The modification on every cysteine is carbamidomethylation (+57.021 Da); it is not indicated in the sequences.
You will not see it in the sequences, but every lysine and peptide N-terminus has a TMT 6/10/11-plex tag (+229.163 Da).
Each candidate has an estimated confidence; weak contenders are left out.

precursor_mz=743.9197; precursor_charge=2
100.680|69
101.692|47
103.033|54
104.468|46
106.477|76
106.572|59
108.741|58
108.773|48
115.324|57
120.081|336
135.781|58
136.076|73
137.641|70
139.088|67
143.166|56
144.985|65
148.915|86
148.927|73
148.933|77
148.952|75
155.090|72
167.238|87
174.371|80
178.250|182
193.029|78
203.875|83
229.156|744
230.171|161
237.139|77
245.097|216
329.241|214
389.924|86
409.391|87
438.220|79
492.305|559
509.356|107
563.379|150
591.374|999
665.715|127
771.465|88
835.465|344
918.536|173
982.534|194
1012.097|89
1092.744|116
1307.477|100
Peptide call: VYVPM[Oxidation]FIYPL (fairly confident, 85%); VYVP[Oxidation]MFIYPL (doubtful, 15%)
Elemental formula: C72[13C]4H112N11[15N]O16S
Calculated monoisotopic mass: 1485.8145 Da
Error: +7.0 ppm
Protein match: Transport permease protein (Dhaf_4466, B8FVR7)
Protein positions: 318-327
Taxon: Desulfitobacterium hafniense
Stretches of unproven order: P4-M5, I7-Y8, P9-L10
Ion assignments, taking the likeliest candidate:
ion	m/z
b3	591.374
y2	229.156
b2	492.305
b5	835.465
imm. F	120.081
int(PM[Oxidation])	245.097
b1	329.241
b6	982.534
b6-CH4SO	918.536
cleaved tag	230.171
a3	563.379
b5-CH4SO	771.465
imm. Y	136.076

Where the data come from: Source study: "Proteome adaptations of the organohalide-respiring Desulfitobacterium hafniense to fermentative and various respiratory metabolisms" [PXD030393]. Source organism: Desulfitobacterium hafniense DCB-2. Peptides were produced with trypsin as the protease. Instrument = Orbitrap Fusion Lumos; fragmentation = HCD.